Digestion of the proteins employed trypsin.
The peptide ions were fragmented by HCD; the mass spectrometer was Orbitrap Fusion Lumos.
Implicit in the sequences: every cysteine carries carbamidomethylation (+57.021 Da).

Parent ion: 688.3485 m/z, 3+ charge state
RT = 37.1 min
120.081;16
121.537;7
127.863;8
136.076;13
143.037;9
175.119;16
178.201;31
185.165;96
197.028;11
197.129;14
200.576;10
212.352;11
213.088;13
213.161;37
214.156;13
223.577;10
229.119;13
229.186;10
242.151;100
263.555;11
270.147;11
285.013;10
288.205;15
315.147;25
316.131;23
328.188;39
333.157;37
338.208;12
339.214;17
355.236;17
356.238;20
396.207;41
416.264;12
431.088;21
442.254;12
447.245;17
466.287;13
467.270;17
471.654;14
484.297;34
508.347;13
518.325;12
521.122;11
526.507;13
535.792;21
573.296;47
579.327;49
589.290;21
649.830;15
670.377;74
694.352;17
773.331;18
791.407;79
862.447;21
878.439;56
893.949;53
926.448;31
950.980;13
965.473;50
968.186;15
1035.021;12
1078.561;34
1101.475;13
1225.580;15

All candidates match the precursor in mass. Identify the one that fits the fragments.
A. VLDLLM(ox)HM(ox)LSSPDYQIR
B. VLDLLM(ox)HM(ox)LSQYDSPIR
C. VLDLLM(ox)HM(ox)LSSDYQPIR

A. Count the b and y ions that match: 12 for A, 8 for B and 10 for C.

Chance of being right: 0.99
Assigned peaks: 136.076 = immonium Y, 175.119 = y(1), 185.165 = a(2), 213.161 = b(2), 288.205 = y(2), 328.188 = b(3), 396.207 = y(6)^2, 416.264 = y(3), 579.327 = y(4), 694.352 = y(5), 791.407 = y(6), 878.439 = y(7), 965.473 = y(8), 1078.561 = y(9)